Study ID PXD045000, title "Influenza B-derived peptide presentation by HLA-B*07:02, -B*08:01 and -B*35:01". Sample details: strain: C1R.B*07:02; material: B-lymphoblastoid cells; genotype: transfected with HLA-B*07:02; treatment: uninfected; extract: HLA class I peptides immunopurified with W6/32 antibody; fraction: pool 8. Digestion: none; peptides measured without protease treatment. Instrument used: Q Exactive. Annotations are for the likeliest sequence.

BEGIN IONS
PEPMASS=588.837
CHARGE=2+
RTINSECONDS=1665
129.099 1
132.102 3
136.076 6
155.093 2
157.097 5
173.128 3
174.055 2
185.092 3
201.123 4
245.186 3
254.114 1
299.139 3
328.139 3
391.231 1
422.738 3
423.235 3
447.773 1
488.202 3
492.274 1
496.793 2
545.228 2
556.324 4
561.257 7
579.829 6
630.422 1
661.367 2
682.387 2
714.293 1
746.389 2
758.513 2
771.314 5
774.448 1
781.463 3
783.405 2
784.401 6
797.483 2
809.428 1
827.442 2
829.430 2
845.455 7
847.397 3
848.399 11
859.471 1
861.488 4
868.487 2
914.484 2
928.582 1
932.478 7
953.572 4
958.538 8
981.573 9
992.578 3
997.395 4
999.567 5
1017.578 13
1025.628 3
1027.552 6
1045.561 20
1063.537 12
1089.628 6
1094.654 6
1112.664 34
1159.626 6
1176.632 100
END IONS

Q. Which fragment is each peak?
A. b10 1045.56 | a10 1017.58 | b10-64 981.57 | b9 932.48 | b8 845.46 | y10 1089.63 | p-18^2 579.83 | b10-18 1027.55 | a2 157.10 | b2 185.09 | y9 992.58 | y1 132.10 | y2 245.19 | b8^2 423.24 | y10-64 1025.63 | b7 746.39 | b7-64 682.39 | b9-18 914.48 | b8-18 827.44 | y9^2 496.79 | y7 758.51 | b9-64 868.49 | b3-18 254.11 | y6 630.42 | y9-64 928.58

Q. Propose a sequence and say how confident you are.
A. SPSM(+15.99)KKAVSLI
P(correct): 0.99

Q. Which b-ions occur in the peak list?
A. b2, b7, b8, b9 and b10.

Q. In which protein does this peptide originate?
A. COMM domain-containing protein 10 (COMMD10, Q9Y6G5), residues 12 to 22.

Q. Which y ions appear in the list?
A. y1, y2, y6, y7, y9 and y10.

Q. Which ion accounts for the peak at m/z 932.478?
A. m/z: 932.478 | Ion: b9 | Description: the first 9 residues (SPSMKKAVS), charge 1+